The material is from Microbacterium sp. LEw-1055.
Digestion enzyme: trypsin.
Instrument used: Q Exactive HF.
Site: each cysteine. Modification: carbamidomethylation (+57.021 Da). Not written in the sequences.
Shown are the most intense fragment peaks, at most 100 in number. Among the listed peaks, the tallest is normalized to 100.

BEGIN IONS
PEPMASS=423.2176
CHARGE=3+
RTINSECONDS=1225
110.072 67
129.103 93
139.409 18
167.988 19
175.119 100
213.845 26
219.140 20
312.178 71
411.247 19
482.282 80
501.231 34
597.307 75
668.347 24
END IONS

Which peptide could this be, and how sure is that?
KAADDVADAVHR (very strong, 99%)

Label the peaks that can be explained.
y1: 175.119
y2: 312.178
y3: 411.247
y4: 482.282
y5: 597.307
y6: 668.347
b5: 501.231
immonium H: 110.072

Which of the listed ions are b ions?
b5.